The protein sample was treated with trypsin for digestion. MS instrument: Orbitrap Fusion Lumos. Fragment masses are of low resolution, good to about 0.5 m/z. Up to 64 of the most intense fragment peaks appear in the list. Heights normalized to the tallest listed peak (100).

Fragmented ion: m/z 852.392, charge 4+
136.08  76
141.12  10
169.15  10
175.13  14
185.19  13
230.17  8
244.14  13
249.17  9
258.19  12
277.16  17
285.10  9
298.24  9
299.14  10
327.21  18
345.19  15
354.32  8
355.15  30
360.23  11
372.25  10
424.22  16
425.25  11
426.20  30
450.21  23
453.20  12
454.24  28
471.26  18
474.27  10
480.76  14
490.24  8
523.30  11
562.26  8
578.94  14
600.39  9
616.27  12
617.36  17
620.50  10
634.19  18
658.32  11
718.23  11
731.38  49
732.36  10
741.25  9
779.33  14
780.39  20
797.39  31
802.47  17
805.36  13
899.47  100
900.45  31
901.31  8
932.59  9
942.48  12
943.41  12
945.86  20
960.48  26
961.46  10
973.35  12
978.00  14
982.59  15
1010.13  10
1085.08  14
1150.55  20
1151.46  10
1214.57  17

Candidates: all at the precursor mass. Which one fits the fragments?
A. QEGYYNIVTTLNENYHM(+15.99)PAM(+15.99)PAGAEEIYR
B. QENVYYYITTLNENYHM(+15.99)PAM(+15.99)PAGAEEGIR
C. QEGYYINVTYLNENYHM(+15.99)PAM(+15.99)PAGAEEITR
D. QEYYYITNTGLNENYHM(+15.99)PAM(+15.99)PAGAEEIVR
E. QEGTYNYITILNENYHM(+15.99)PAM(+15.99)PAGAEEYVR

Final answer: B, QENVYYYITTLNENYHM(+15.99)PAM(+15.99)PAGAEEGIR. Per candidate, the matched b and y ions number 7 for A, 16 for B, 5 for C, 4 for D and 5 for E.

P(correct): 0.99
Annotated peaks: 136.08 imm. Y; 175.13 y1; 230.17 a2; 258.19 b2; 327.21 y3-H2O; 345.19 y3; 355.15 b3-NH3; 372.25 b3; 450.21 y9^2; 453.20 b4-H2O; 454.24 b4-NH3; 471.26 b4; 474.27 y4; 616.27 b5-H2O; 731.38 y7; 732.36 y7 M+1; 779.33 b6-H2O; 797.39 b6; 802.47 y8; 899.47 y9; 900.45 y9 M+1; 960.48 b7; 961.46 b7 M+1; 1010.13 y18^2; 1214.57 y12